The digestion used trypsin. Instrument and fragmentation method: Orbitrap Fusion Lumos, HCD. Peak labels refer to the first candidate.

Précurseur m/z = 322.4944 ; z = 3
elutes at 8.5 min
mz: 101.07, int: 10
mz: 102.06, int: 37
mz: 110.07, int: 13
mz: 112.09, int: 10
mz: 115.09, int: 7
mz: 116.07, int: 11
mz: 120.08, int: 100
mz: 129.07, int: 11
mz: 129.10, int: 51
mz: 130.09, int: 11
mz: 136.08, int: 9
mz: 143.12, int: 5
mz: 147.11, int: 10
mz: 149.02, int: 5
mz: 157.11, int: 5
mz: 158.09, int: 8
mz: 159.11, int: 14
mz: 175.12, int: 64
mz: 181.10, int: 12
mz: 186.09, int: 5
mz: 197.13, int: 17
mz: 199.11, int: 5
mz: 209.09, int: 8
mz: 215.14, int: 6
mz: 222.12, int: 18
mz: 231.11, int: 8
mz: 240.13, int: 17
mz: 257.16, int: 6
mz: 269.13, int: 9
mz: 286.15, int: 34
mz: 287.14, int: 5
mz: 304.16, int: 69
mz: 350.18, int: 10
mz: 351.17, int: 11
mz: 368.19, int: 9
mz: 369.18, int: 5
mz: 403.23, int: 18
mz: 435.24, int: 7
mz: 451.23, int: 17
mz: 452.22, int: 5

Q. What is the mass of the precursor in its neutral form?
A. Multiplying (m/z − 1.00728) by 3 gives a neutral mass of 964.461 Da.

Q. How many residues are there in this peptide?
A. 7 residues.

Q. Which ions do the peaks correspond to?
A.
175.12  y1 +R
304.16  y2 +E
451.23  y3 +F
157.11  y1-H2O
158.09  y1-NH3
286.15  y2-H2O
287.14  y2-NH3
240.13  b2-H2O
368.19  b3-H2O
369.18  b3-NH3
102.06  a1
257.16  internal-KQ
101.07  imm(Q)
112.09  imm(R-NH3)
120.08  imm(F)

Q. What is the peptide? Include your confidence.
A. EKQEFER - 0.90

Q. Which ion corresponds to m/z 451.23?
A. Peak at m/z 451.23, assigned y3: the last 3 residues (FER), charge 1+.